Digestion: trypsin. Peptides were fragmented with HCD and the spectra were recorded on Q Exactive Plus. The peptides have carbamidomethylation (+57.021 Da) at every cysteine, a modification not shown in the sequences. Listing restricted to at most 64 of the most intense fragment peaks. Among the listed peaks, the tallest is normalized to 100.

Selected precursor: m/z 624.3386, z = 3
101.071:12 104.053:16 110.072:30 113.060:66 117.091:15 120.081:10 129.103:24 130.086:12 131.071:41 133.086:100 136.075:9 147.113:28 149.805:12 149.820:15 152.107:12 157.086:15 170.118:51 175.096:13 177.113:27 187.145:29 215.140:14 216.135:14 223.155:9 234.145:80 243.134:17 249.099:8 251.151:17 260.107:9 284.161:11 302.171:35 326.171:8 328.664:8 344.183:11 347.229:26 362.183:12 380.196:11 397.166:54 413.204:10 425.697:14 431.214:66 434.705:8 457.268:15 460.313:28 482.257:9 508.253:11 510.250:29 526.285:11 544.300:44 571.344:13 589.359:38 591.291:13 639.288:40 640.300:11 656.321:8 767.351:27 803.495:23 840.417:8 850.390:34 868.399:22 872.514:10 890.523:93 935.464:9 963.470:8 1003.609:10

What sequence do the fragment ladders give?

At charge 3+, a precursor m/z of 624.3386 gives a neutral mass of 1869.994 Da.

y ladder, starting at 19.018 for water plus a proton, read from the C-terminus:
y1 147.113: +128.095 = K
y2 234.145: +87.032 = S
y3 347.229: +113.084 = L/I
y4 460.313: +113.084 = L/I
y5 589.359: +129.046 = E
y ion 803.495: +214.136 = possibly L/I + T
y ion 890.523: +87.028 = S
y ion 1003.609: +113.086 = L/I
From: last y ion; to: whole peptide (MH+); difference: 867.39 = an unresolved gap

b ladder as read from the N-terminus, with a proton (1.007) as the base:
b2 260.107: +259.100 = possibly C(+57.02) + V, or M + Q
b3 397.166: +137.059 = H
b4 510.250: +113.084 = L/I
b5 639.288: +129.038 = E
b6 767.351: +128.063 = Q
b7 868.399: +101.048 = T

Reading, N- to C-terminus: <259.100>HLEQTLS<214.136>ELLSK (unresolved stretches are given as masses). I and L are not distinguished.

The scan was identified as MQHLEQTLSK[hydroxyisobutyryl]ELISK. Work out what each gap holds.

259.100: MQ, 259.099 by calculation
214.136: K[hydroxyisobutyryl], 214.132 by calculation
The peptide's calculated mass is 1869.987 Da.

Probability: 0.90
Explained peaks:
m/z 890.523: y7
m/z 234.145: y2
m/z 431.214: int. SK[hydroxyisobutyryl]E
m/z 397.166: b3
m/z 544.300: int. LSK[hydroxyisobutyryl]E
m/z 639.288: b5
m/z 589.359: y5
m/z 302.171: int. SK[hydroxyisobutyryl]
m/z 850.390: b7-H2O
m/z 110.072: imm(H)
m/z 187.145: int. TL-CO
m/z 510.250: b4
m/z 147.113: y1
m/z 460.313: y4
m/z 767.351: b6
m/z 347.229: y3
m/z 129.103: y1-H2O
m/z 803.495: y6
m/z 868.399: b7
m/z 251.151: int. HL
m/z 243.134: int. LE
m/z 104.053: imm(M)
m/z 457.268: int. K[hydroxyisobutyryl]EL
m/z 216.135: y2-H2O
m/z 425.697: b7-H2O²⁺
m/z 215.140: int. TL
m/z 571.344: y5-H2O
m/z 130.086: y1-NH3
m/z 362.183: int. HLE-H2O
m/z 101.071: imm(Q)
m/z 344.183: int. K[hydroxyisobutyryl]E
m/z 284.161: int. SK[hydroxyisobutyryl]-H2O
m/z 508.253: int. QHLE
m/z 380.196: int. HLE
m/z 872.514: y7-H2O
m/z 1003.609: y8
m/z 413.204: int. SK[hydroxyisobutyryl]E-H2O
m/z 482.257: a4
m/z 260.107: b2
m/z 223.155: int. HL-CO
m/z 434.705: b7²⁺
m/z 326.171: int. K[hydroxyisobutyryl]E-H2O
m/z 963.470: b8-H2O